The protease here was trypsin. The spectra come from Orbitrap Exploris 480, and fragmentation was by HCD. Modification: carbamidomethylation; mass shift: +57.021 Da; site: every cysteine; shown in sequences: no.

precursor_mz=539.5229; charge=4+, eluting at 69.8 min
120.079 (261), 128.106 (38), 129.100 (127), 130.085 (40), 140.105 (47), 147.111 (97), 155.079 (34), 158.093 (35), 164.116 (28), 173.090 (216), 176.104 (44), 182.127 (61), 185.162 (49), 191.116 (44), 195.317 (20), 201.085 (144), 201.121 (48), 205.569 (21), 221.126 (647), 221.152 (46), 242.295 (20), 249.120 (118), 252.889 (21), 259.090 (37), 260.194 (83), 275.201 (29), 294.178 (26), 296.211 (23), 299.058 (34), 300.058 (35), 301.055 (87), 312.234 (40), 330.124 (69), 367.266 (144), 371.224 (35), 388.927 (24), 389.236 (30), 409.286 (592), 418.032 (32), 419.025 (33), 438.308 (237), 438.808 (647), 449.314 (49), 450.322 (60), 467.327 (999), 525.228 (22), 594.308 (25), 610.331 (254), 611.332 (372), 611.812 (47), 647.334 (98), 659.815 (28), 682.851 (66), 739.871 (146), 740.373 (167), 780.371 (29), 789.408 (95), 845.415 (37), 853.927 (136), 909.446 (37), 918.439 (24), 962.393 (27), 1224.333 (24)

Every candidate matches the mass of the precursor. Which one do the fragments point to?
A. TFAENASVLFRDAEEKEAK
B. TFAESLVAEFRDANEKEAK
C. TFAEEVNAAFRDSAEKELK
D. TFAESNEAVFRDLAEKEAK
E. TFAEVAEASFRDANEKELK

Best fit: C
Totals of matched b and y ions: 4 for A, 4 for B, 9 for C, 3 for D and 5 for E.

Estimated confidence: very high
Explained peaks: 147.111 is y1, 260.194 is y2, 389.236 is y3, 611.812 is y10++, 647.334 is y11++, 682.851 is y12++, 739.871 is y13++, 789.408 is y14++, 853.927 is y15++, 249.120 is b2, 129.100 is y1-H2O, 130.085 is y1-NH3, 371.224 is y3-H2O, 845.415 is y15-NH3++, 909.446 is y16-H2O++, 221.126 is a2, 330.124 is internal AEE, 120.079 is F immonium, 740.373 is y13++ isotope